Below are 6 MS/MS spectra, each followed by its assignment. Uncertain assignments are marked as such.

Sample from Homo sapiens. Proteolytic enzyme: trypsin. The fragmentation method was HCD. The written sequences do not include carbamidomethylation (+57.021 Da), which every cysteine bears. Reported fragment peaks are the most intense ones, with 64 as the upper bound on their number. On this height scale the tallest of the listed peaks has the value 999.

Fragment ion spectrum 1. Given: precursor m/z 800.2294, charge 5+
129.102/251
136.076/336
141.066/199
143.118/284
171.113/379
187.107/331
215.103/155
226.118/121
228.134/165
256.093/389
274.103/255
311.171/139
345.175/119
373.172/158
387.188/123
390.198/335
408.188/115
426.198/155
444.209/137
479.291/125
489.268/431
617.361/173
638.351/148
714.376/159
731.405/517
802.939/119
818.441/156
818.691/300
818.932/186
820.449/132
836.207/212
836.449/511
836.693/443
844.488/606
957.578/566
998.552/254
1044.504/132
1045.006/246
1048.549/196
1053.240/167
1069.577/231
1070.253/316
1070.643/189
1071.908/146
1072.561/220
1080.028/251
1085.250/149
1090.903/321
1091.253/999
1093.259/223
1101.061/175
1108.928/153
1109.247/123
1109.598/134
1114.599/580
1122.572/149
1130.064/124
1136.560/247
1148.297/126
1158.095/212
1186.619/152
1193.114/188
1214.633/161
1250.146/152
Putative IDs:
- IGLGTDVAGGYSYSMLDAIRRAVM[+15.9949]VSNILLINKVNEK (60%)
- IGLGTDVAGGYSYSM[+15.9949]LDAIRRAVMVSNILLINKVNEK (30%)
Localization is not certain.
Protein: Guanine deaminase (GDA, Q9Y2T3); Residues: 325-361; Precursor neutral mass: 3996.111 Da
Fragment annotation under the best match:
129.102/251 y1-H2O
136.076/336 Imm-Y
141.066/199 unassigned
143.118/284 a2
171.113/379 b2
187.107/331 unassigned
215.103/155 unassigned
226.118/121 unassigned
228.134/165 int GLG
256.093/389 int GTD-H2O
274.103/255 int GTD
311.171/139 unassigned
345.175/119 unassigned
373.172/158 y3-NH3
387.188/123 int LGTD
390.198/335 y3
408.188/115 unassigned
426.198/155 unassigned
444.209/137 unassigned
479.291/125 y8(2+)
489.268/431 y4
617.361/173 y5
638.351/148 b7-H2O
714.376/159 y6-NH3
731.405/517 y6
802.939/119 unassigned
818.441/156 unassigned
818.691/300 unassigned
818.932/186 unassigned
820.449/132 unassigned
836.207/212 unassigned
836.449/511 unassigned
836.693/443 unassigned
844.488/606 y7
957.578/566 y8
998.552/254 y26(3+)
1044.504/132 unassigned
1045.006/246 unassigned
1048.549/196 unassigned
1053.240/167 unassigned
1069.577/231 unassigned
1070.253/316 unassigned
1070.643/189 unassigned
1071.908/146 y28(3+)
1072.561/220 unassigned
1080.028/251 unassigned
1085.250/149 unassigned
1090.903/321 y29(3+)
1091.253/999 unassigned
1093.259/223 unassigned
1101.061/175 unassigned
1108.928/153 unassigned
1109.247/123 unassigned
1109.598/134 unassigned
1114.599/580 y30(3+)
1122.572/149 unassigned
1130.064/124 unassigned
1136.560/247 unassigned
1148.297/126 unassigned
1158.095/212 unassigned
1186.619/152 unassigned
1193.114/188 unassigned
1214.633/161 unassigned
1250.146/152 unassigned

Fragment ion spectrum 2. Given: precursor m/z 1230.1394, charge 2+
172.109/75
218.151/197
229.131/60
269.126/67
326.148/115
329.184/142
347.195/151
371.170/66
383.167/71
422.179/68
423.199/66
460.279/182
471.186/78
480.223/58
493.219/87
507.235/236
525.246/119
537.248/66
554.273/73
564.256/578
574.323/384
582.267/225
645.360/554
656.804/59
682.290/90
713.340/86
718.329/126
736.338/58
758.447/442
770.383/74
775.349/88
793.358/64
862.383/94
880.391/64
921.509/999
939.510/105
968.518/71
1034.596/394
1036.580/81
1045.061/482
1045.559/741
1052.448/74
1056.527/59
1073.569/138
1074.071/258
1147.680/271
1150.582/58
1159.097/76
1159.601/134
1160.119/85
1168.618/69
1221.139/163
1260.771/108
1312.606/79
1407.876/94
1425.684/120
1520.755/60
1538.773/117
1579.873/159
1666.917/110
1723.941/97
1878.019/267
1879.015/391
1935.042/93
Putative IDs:
- AAGGGGPGGPGGSGDFLLIYLANLEAK (99%)
PTMs: none; Mass error: +6.1 ppm; Explained intensity: 88%; Protein: E3 ubiquitin-protein ligase CBL-C (CBLC, Q9ULV8); Residues: 64-90; Precursor neutral mass: 2458.264 Da; Residues the ladder does not order: P7-G8, P10-G11, G14-D15, A26-K27
Fragment annotation:
172.109/75 a3
218.151/197 y2
229.131/60 unassigned
269.126/67 int GGGP
326.148/115 unassigned
329.184/142 y3-H2O
347.195/151 y3
371.170/66 b6
383.167/71 unassigned
422.179/68 unassigned
423.199/66 int PGGPGG
460.279/182 y4
471.186/78 int PGGSGD
480.223/58 unassigned
493.219/87 unassigned
507.235/236 b8-H2O
525.246/119 b8
537.248/66 unassigned
554.273/73 a9
564.256/578 b9-H2O
574.323/384 y5
582.267/225 b9
645.360/554 y6
656.804/59 unassigned
682.290/90 unassigned
713.340/86 unassigned
718.329/126 b11-H2O
736.338/58 b11
758.447/442 y7
770.383/74 unassigned
775.349/88 b12-H2O
793.358/64 b12
862.383/94 b13-H2O
880.391/64 b13
921.509/999 y8
939.510/105 y18(2+)
968.518/71 unassigned
1034.596/394 y9
1036.580/81 unassigned
1045.061/482 y21(2+)
1045.559/741 y21(2+) isotope
1052.448/74 b15
1056.527/59 unassigned
1073.569/138 y22(2+)
1074.071/258 y22(2+) isotope
1147.680/271 y10
1150.582/58 y25-NH3(2+)
1159.097/76 y25(2+)
1159.601/134 y25(2+) isotope
1160.119/85 unassigned
1168.618/69 unassigned
1221.139/163 precursor-H2O(2+)
1260.771/108 y11
1312.606/79 b17
1407.876/94 unassigned
1425.684/120 b18
1520.755/60 b19-H2O
1538.773/117 b19
1579.873/159 y14
1666.917/110 y15
1723.941/97 y16
1878.019/267 y18
1879.015/391 y18 isotope
1935.042/93 y19

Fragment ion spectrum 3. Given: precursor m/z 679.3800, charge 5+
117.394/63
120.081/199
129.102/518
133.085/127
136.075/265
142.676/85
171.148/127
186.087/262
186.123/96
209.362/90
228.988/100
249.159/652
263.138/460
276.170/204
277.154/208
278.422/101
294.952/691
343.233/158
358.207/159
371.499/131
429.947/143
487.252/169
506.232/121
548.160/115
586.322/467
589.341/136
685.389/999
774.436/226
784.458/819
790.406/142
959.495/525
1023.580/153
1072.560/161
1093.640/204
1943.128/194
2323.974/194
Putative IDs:
- FKIEANAGQLYLTGVVVLHKDVNVVVVEGGPK (90%)
PTMs: none; Mass error: -6.8 ppm; Explained intensity: 62%; Protein: U4/U6 small nuclear ribonucleoprotein Prp3 (PRPF3, O43395); Residues: 558-589; Precursor neutral mass: 3391.864 Da; Residues the ladder does not order: F1-K2, I3-A5, N6-Q9, Y11-V24, G29-K32
Fragment annotation:
117.394/63 unassigned
120.081/199 Imm-F
129.102/518 y1-H2O
133.085/127 unassigned
136.075/265 Imm-Y
142.676/85 unassigned
171.148/127 unassigned
186.087/262 int AN
186.123/96 b3-H2O(2+)
209.362/90 unassigned
228.988/100 unassigned
249.159/652 int LY-CO
263.138/460 unassigned
276.170/204 b2
277.154/208 int LY
278.422/101 unassigned
294.952/691 unassigned
343.233/158 unassigned
358.207/159 y4
371.499/131 unassigned
429.947/143 unassigned
487.252/169 y5
506.232/121 unassigned
548.160/115 unassigned
586.322/467 y6
589.341/136 b5
685.389/999 y7
774.436/226 y22(3+)
784.458/819 y8
790.406/142 unassigned
959.495/525 b9
1023.580/153 unassigned
1072.560/161 unassigned
1093.640/204 unassigned
1943.128/194 unassigned
2323.974/194 unassigned

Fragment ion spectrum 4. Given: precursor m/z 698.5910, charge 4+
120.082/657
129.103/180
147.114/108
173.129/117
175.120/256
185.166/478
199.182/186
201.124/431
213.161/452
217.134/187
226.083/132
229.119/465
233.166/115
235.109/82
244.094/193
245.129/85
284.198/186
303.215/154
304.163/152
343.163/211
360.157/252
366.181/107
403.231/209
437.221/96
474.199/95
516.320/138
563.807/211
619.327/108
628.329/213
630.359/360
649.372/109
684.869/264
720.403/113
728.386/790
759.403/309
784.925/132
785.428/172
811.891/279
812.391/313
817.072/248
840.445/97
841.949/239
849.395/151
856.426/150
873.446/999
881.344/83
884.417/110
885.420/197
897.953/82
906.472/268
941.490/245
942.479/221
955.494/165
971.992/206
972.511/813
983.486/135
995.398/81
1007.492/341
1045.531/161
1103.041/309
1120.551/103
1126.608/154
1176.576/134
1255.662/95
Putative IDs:
- VENPFDFMENISLEGKTNFFEKR (99%)
PTMs: none; Mass error: +0.9 ppm; Explained intensity: 48%; Protein: Ribonucleoside-diphosphate reductase subunit M2 (RRM2, P31350); Residues: 343-365; Precursor neutral mass: 2790.335 Da; Residues the ladder does not order: V1-E2, G15-K16, N18-E21
Fragment annotation:
120.082/657 Imm-F
129.103/180 unassigned
147.114/108 unassigned
173.129/117 unassigned
175.120/256 y1
185.166/478 unassigned
199.182/186 unassigned
201.124/431 a2
213.161/452 unassigned
217.134/187 int PF-CO
226.083/132 int EN-H2O
229.119/465 b2
233.166/115 unassigned
235.109/82 unassigned
244.094/193 int EN
245.129/85 int PF
284.198/186 unassigned
303.215/154 y2
304.163/152 unassigned
343.163/211 b3
360.157/252 int PFD
366.181/107 unassigned
403.231/209 unassigned
437.221/96 unassigned
474.199/95 int NPFD
516.320/138 unassigned
563.807/211 y9(2+)
619.327/108 y10-H2O(2+)
628.329/213 y10(2+)
630.359/360 unassigned
649.372/109 unassigned
684.869/264 y11(2+)
720.403/113 unassigned
728.386/790 y12(2+)
759.403/309 unassigned
784.925/132 y13(2+)
785.428/172 y13(2+) isotope
811.891/279 unassigned
812.391/313 unassigned
817.072/248 y20(3+)
840.445/97 y6
841.949/239 y14(2+)
849.395/151 unassigned
856.426/150 unassigned
873.446/999 unassigned
881.344/83 unassigned
884.417/110 unassigned
885.420/197 unassigned
897.953/82 y15-NH3(2+)
906.472/268 y15(2+)
941.490/245 y7
942.479/221 unassigned
955.494/165 unassigned
971.992/206 y16(2+)
972.511/813 unassigned
983.486/135 unassigned
995.398/81 unassigned
1007.492/341 unassigned
1045.531/161 y17(2+)
1103.041/309 y18(2+)
1120.551/103 unassigned
1126.608/154 y9
1176.576/134 y19(2+)
1255.662/95 unassigned

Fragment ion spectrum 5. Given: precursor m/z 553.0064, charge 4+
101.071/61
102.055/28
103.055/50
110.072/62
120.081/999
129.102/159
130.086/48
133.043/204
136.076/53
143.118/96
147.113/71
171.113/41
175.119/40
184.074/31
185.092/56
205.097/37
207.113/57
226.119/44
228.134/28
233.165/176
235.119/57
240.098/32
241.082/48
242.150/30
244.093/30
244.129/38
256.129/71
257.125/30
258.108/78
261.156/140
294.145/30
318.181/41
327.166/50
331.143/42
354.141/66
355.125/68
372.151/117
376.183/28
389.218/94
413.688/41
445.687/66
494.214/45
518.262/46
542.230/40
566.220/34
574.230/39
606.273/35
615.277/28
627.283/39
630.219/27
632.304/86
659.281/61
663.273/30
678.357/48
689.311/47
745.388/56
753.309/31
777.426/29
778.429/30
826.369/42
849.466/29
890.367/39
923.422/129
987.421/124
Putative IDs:
- FIQENIFGICPHM[+15.9949]TEDNK (99%)
PTMs: oxidation on M13; Mass error: -0.7 ppm; Explained intensity: 79%; Protein: Protein disulfide-isomerase A3 (PDIA3, P30101); Residues: 235-252; Precursor neutral mass: 2207.996 Da; Residues the ladder does not order: F1-Q3, G8-I9, T14-E15, D16-N17
Fragment annotation:
101.071/61 Imm-Q
102.055/28 Imm-E
103.055/50 unassigned
110.072/62 Imm-H
120.081/999 Imm-F
129.102/159 y1-H2O
130.086/48 y1-NH3
133.043/204 Imm-C(cam)
136.076/53 unassigned
143.118/96 int GI-CO
147.113/71 y1
171.113/41 int GI
175.119/40 unassigned
184.074/31 unassigned
185.092/56 unassigned
205.097/37 int FG
207.113/57 unassigned
226.119/44 unassigned
228.134/28 int NI
233.165/176 a2
235.119/57 int PH
240.098/32 int QE-H2O
241.082/48 unassigned
242.150/30 int IQ
244.093/30 int EN
244.129/38 y2-NH3
256.129/71 unassigned
257.125/30 unassigned
258.108/78 int QE
261.156/140 unassigned
294.145/30 unassigned
318.181/41 int IFG
327.166/50 unassigned
331.143/42 int GIC
354.141/66 int QEN-H2O
355.125/68 unassigned
372.151/117 int QEN
376.183/28 y3
389.218/94 b3
413.688/41 y7-CH4SO(2+)
445.687/66 y7(2+)
494.214/45 y8(2+)
518.262/46 b4
542.230/40 y9-CH4SO(2+)
566.220/34 unassigned
574.230/39 y9(2+)
606.273/35 y5
615.277/28 b5-NH3
627.283/39 y11-CH4SO(2+)
630.219/27 unassigned
632.304/86 b5
659.281/61 y11(2+)
663.273/30 unassigned
678.357/48 unassigned
689.311/47 y6-CH4SO
745.388/56 b6
753.309/31 y6
777.426/29 unassigned
778.429/30 unassigned
826.369/42 y7-CH4SO
849.466/29 unassigned
890.367/39 y7
923.422/129 y8-CH4SO
987.421/124 y8

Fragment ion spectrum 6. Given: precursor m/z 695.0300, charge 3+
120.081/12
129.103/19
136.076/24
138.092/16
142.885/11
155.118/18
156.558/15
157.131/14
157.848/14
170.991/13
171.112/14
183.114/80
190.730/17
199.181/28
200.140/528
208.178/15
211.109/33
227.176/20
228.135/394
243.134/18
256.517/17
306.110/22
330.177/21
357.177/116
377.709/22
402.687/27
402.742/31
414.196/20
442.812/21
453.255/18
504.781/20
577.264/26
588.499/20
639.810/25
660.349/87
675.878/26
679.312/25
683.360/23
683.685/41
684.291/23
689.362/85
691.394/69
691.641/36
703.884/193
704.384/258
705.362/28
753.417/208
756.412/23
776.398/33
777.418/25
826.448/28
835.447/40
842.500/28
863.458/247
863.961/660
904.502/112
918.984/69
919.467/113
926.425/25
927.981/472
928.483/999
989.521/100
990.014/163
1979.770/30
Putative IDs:
- NLEGYVGFANLPNQVYRK isolated at M+1 (85%)
- something unlisted (15%)
PTMs: none; Explained intensity: 76%; Protein: Septin-7 (SEPTIN7, Q16181); Residues: 26-43; Precursor neutral mass: 2082.068 Da (M+1 peak); Residues the ladder does not order: N1-L2, G7-L11, P12-K18
Fragment annotation:
120.081/12 Imm-F
129.103/19 y1-H2O
136.076/24 Imm-Y
138.092/16 unassigned
142.885/11 unassigned
155.118/18 unassigned
156.558/15 unassigned
157.131/14 unassigned
157.848/14 unassigned
170.991/13 unassigned
171.112/14 unassigned
183.114/80 unassigned
190.730/17 unassigned
199.181/28 unassigned
200.140/528 a2
208.178/15 unassigned
211.109/33 b2-NH3
227.176/20 unassigned
228.135/394 b2
243.134/18 int LE
256.517/17 unassigned
306.110/22 unassigned
330.177/21 unassigned
357.177/116 b3
377.709/22 unassigned
402.687/27 unassigned
402.742/31 unassigned
414.196/20 b4
442.812/21 unassigned
453.255/18 unassigned
504.781/20 unassigned
577.264/26 b5
588.499/20 unassigned
639.810/25 unassigned
660.349/87 unassigned
675.878/26 unassigned
679.312/25 unassigned
683.360/23 unassigned
683.685/41 unassigned
684.291/23 unassigned
689.362/85 unassigned
691.394/69 unassigned
691.641/36 unassigned
703.884/193 y12(2+)
704.384/258 y12(2+) isotope
705.362/28 unassigned
753.417/208 y13(2+)
756.412/23 unassigned
776.398/33 unassigned
777.418/25 unassigned
826.448/28 unassigned
835.447/40 unassigned
842.500/28 unassigned
863.458/247 y15(2+)
863.961/660 y15(2+) isotope
904.502/112 y7
918.984/69 y16-H2O(2+)
919.467/113 y16-NH3(2+)
926.425/25 unassigned
927.981/472 y16(2+)
928.483/999 y16(2+) isotope
989.521/100 unassigned
990.014/163 unassigned
1979.770/30 unassigned